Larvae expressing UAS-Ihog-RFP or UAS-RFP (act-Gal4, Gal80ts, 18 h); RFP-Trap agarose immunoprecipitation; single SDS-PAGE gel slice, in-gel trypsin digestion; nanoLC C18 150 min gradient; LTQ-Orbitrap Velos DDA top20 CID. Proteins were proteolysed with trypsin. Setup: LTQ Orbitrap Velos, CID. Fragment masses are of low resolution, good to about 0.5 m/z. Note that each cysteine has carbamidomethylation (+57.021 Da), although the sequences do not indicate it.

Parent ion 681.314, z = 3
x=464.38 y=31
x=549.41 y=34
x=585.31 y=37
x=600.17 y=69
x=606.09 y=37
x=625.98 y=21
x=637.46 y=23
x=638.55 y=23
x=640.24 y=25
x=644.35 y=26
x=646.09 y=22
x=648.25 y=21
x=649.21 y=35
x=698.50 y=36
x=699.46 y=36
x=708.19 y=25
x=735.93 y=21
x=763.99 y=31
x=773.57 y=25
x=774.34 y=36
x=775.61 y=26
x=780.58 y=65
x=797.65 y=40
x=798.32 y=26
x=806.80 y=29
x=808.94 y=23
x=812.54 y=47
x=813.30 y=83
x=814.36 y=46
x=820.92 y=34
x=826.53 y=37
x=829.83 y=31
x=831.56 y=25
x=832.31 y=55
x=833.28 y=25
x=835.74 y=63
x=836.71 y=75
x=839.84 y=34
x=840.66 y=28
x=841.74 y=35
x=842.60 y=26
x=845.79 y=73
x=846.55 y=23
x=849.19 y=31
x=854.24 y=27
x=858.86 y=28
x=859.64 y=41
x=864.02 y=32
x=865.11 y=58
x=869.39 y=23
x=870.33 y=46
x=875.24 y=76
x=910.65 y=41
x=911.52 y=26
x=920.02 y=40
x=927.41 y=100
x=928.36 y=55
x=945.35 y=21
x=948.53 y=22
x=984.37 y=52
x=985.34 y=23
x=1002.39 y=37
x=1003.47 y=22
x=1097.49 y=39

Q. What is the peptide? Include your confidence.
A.
- EDTHYWLGINDLDHEGK | near certain

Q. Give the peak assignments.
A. 464.38: y8 2+ | 549.41: y10 2+ | 585.31: y5 | 606.09: y11 2+ | 638.55: y16 3+ | 646.09: b5 | 780.58: y13 2+ | 813.30: y7 | 814.36: y7 isotope | 832.31: b6 | 833.28: b6 isotope | 849.19: y14 2+ | 920.02: b15 2+ | 927.41: y8 | 928.36: y8 isotope | 945.35: b7 | 948.53: b16 2+ | 1002.39: b8 | 1003.47: b8 isotope | 1097.49: y10

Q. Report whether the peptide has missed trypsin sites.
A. Missed cleavages: none.

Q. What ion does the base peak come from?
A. Ion y8 is the peak at m/z 927.41: the last 8 residues (NDLDHEGK), charge 1+.